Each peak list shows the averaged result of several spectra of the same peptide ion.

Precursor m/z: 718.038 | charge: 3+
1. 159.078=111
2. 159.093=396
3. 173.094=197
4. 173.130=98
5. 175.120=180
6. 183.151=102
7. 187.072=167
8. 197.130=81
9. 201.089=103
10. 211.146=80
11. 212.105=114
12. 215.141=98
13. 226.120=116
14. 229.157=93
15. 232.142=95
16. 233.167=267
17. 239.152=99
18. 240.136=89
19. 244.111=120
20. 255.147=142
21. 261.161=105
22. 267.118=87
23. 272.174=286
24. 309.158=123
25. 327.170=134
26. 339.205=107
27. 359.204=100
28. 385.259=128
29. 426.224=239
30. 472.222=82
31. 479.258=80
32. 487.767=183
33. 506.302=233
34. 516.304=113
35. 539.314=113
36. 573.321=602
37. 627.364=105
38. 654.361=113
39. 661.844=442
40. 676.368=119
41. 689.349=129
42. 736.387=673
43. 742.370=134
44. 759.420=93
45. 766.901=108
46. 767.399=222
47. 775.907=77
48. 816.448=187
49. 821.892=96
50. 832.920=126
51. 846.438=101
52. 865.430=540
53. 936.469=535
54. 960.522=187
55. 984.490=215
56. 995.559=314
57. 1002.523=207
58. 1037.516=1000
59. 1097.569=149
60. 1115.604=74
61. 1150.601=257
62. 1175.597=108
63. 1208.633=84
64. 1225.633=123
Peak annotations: 175.120 is y1 +R; 272.174 is y2 +P; 385.259 is y3 +L; 516.304 is y4 +M; 573.321 is y5 +G; 736.387 is y6 +Y; 865.430 is y7 +E; 936.469 is y8 +A; 1037.516 is y9 +T; 1150.601 is y10 +I; 261.161 is b2 +FL; 759.420 is b7; 816.448 is b8 +G; 1002.523 is b9 +W; 1115.604 is b10 +I; 255.147 is y2-17; 233.167 is a2; 173.094 is int. TA; 183.151 is int. LP-28; 197.130 is int. IT-18; 201.089 is int. AE; 211.146 is int. LP; 215.141 is int. IT; 244.111 is int. GW; 159.093 is imm W
Ranked matches:
- FLKGQGQGWITAEYGMLPR, 0.99
Modifications: none; Calculated monoisotopic mass: 2151.0935 Da; Source protein: Truncated inactive ribonuclease PH (rph, P0CG19); Species: Escherichia coli

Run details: In terms of species, the sample is from Escherichia coli. The technique used to fragment the peptides was HCD.